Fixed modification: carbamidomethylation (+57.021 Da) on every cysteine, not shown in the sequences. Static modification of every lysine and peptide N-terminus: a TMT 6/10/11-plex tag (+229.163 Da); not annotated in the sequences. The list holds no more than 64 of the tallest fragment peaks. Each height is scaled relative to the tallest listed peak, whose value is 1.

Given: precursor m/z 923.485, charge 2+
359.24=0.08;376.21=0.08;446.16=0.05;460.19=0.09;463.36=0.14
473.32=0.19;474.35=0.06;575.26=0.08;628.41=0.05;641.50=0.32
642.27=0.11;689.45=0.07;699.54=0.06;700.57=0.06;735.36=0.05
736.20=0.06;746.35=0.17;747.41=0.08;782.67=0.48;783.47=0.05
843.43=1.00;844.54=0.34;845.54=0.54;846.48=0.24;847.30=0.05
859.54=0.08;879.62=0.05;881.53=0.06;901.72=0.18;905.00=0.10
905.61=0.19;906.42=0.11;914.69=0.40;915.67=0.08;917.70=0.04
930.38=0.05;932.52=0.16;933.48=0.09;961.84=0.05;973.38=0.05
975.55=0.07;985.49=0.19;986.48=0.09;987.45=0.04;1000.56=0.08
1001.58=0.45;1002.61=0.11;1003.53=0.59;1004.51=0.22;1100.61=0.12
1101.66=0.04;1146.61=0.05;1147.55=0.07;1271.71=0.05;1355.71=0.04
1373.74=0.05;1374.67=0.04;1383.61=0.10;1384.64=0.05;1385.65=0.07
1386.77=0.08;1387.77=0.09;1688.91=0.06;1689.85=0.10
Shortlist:
- SEEGNVSAPGPESK | 99%
Molecular formula: C72[13C]8H130N18[15N]2O29
Monoisotopic mass: 1844.9522 Da
Share of listed intensity explained: 56%
Bond coverage: 8 of 13
Protein's organism: Homo sapiens
Order taken from the database: S1-E3, G4-N5, P9-G10, P11-E12
Explained peaks: 359.24 = y1-17, 376.21 = y1, 463.36 = y2, 575.26 = b3, 689.45 = y4, 746.35 = b5, 747.41 = b5 isotope, 843.43 = y6, 844.54 = y6 isotope, 845.54 = b6, 846.48 = b6 isotope, 932.52 = b7, 933.48 = b7 isotope, 975.55 = a8, 985.49 = b8-18, 1001.58 = y8, 1002.61 = y8 isotope, 1003.53 = b8, 1004.51 = b8 isotope, 1100.61 = y9 or b9, 1271.71 = y11, 1355.71 = a12, 1383.61 = b12, 1384.64 = b12 isotope

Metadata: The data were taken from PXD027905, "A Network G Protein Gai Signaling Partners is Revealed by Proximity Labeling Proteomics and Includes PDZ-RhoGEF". Sample species: Homo sapiens. The digesting enzyme was trypsin. Instrument and fragmentation method: Orbitrap Fusion, CID. Fragments were measured at unit resolution, so match them within 0.5 m/z.